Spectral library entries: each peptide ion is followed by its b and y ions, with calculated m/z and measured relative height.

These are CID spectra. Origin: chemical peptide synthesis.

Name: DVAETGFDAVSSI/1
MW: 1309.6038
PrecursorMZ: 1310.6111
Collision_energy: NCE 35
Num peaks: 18
405.234 1 y4
415.182 1 b4
476.271 1 y5
516.230 1 b5
573.251 4 b6
591.298 5 y6
720.320 10 b7
738.367 1 y7
795.388 3 y8
835.347 7 b8
896.436 10 y9
906.384 33 b9
1005.452 100 b10
1025.479 9 y10
1092.484 33 b11
1096.516 12 y11
1179.516 36 b12
1195.584 1 y12

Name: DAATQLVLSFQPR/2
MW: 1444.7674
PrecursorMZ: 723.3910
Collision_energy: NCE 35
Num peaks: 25
258.108 1 b3
272.172 80 y2
359.156 5 b4
374.211 3 y6 2+
400.230 45 y3
480.287 1 y8 2+
487.215 4 b5
544.317 1 y9 2+
547.299 50 y4
594.840 7 y10 2+
600.299 18 b6
630.359 3 y11 2+
634.331 100 y5
699.367 53 b7
747.415 62 y6
812.451 65 b8
846.483 31 y7
899.483 37 b9
959.567 15 y8
1046.552 19 b10
1087.626 8 y9
1174.610 74 b11
1188.674 2 y10
1259.711 1 y11
1271.663 2 b12

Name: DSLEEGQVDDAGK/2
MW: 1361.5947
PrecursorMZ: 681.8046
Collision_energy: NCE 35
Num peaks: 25
203.066 1 b2
204.134 3 y2
275.171 7 y3
316.150 7 b3
390.198 14 y4
395.190 1 y8 2+
445.193 25 b4
505.225 49 y5
524.233 5 y10 2+
574.235 36 b5
580.775 43 y11 2+
604.294 39 y6
624.291 5 y12 2+
631.257 10 b6
732.352 14 y7
759.316 20 b7
789.374 100 y8
858.384 32 b8
918.416 85 y9
973.411 11 b9
1047.459 44 y10
1088.438 9 b10
1159.475 13 b11
1160.543 9 y11
1216.496 4 b12

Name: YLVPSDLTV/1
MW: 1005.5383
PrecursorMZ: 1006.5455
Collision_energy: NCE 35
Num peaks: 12
332.218 1 y3
376.223 1 b3
447.245 1 y4
473.276 1 b4
534.277 1 y5
560.308 1 b5
631.330 100 y6
675.335 4 b6
730.398 17 y7
788.419 22 b7
843.482 1 y8
889.467 19 b8

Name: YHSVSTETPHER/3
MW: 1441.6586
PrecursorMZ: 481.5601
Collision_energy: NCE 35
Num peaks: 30
151.068 1 b2 2+
175.119 3 y1
221.114 10 y3 2+
244.119 1 b4 2+
269.640 26 y4 2+
301.130 65 b2
304.162 5 y2
320.164 18 y5 2+
338.158 1 b6 2+
384.685 9 y6 2+
388.162 7 b3
435.209 12 y7 2+
441.220 10 y3
453.204 17 b8 2+
487.230 1 b4
528.259 13 y9 2+
538.273 52 y4
570.259 2 b10 2+
571.775 100 y10 2+
574.262 5 b5
634.781 5 b11 2+
639.321 18 y5
640.305 10 y11 2+
675.310 3 b6
768.363 6 y6
804.352 13 b7
869.411 3 y7
905.400 6 b8
956.443 7 y8
1055.512 1 y9

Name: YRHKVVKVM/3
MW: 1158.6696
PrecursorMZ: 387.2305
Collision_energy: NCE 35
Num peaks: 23
150.058 21 y1
189.114 1 y3 2+
229.119 5 b3 2+
249.127 13 y2
288.183 9 y5 2+
293.166 100 b4 2+
320.172 14 b2
342.701 67 b5 2+
352.230 37 y6 2+
377.222 14 y3
392.235 3 b6 2+
420.760 8 y7 2+
456.282 27 b7 2+
457.231 45 b3
476.290 38 y4
498.810 21 y8 2+
505.817 57 b8 2+
575.359 29 y5
585.326 11 b4
684.394 3 b5
703.453 2 y6
783.462 6 b6
911.557 1 b7

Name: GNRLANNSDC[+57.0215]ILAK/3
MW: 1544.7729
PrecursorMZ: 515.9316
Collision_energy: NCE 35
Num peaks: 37
147.113 4 y1
166.121 2 y3 2+
172.072 1 b2
218.150 20 y2
221.132 1 b4 2+
256.651 5 b5 2+
302.678 9 y5 2+
313.672 10 b6 2+
328.173 5 b3
331.234 24 y3
360.191 11 y6 2+
370.694 22 b7 2+
403.707 14 y7 2+
414.210 59 b8 2+
441.257 19 b4
444.318 16 y4
460.729 12 y8 2+
471.723 31 b9 2+
512.294 5 b5
517.750 1 y9 2+
551.738 3 b10 2+
553.269 17 y10 2+
604.349 33 y5
608.280 12 b11 2+
609.811 12 y11 2+
626.337 18 b6
664.822 10 b12 2+
687.862 16 y12 2+
700.341 28 b13 2+
719.376 100 y6
740.380 8 b7
806.408 48 y7
827.412 5 b8
920.451 10 y8
942.439 1 b9
1034.494 5 y9
1102.469 1 b10

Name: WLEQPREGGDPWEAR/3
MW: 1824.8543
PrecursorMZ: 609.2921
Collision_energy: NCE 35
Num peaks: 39
175.119 1 y1
188.103 1 y3 2+
246.156 2 y2
281.143 1 y4 2+
300.171 7 b2
329.669 7 y5 2+
375.199 1 y3
387.182 1 y6 2+
415.693 1 y7 2+
429.213 3 b3
444.204 1 y8 2+
470.238 1 b7 2+
498.749 1 b8 2+
527.259 1 b9 2+
557.272 4 b4
561.278 3 y4
584.773 8 b10 2+
586.776 3 y10 2+
633.299 1 b11 2+
635.302 26 y11 2+
658.331 18 y5
699.331 19 y12 2+
726.339 1 b12 2+
763.853 100 y13 2+
773.358 1 y6
790.860 3 b13 2+
810.426 1 b6
820.395 17 y14 2+
826.379 1 b14 2+
830.379 1 y7
887.401 1 y8
939.468 1 b7
996.490 1 b8
1016.443 1 y9
1053.511 1 b9
1168.538 1 b10
1172.544 1 y10
1265.591 1 b11
1451.670 1 b12

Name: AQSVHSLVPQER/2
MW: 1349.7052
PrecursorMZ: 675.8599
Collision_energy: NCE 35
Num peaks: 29
200.103 2 b2
287.135 3 b3
304.162 1 y2
305.651 1 b6 2+
362.193 1 b7 2+
371.216 6 y6 2+
386.203 2 b4
432.220 7 y3
460.253 1 b9 2+
483.262 20 y8 2+
523.262 14 b5
524.283 5 b10 2+
529.273 100 y4
532.796 6 y9 2+
576.312 19 y10 2+
588.804 4 b11 2+
610.294 7 b6
628.341 31 y5
640.341 8 y11 2+
723.378 12 b7
741.425 16 y6
822.447 51 b8
828.457 43 y7
919.500 2 b9
965.516 37 y8
1047.558 1 b10
1064.585 4 y9
1151.617 7 y10
1176.601 4 b11

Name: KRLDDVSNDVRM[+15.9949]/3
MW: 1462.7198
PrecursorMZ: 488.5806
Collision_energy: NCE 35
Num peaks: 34
143.105 1 b2 2+
166.053 6 y1
211.115 1 y3 2+
257.161 6 b4 2+
268.628 4 y4 2+
285.203 3 b2
314.674 41 b5 2+
322.154 25 y2
325.650 9 y5 2+
364.208 36 b6 2+
369.166 21 y6 2+
407.725 28 b7 2+
418.700 11 y7 2+
421.223 78 y3
476.214 1 y8 2+
513.314 31 b4
522.259 100 b9 2+
533.727 1 y9 2+
536.250 54 y4
571.794 5 b10 2+
590.269 1 y10 2+
628.341 28 b5
650.293 85 y5
668.320 5 y11 2+
727.410 29 b6
737.325 55 y6
814.442 6 b7
836.393 8 y7
928.485 1 b8
951.420 2 y8
1043.512 1 b9
1066.447 1 y9
1142.580 1 b10
1179.531 1 y10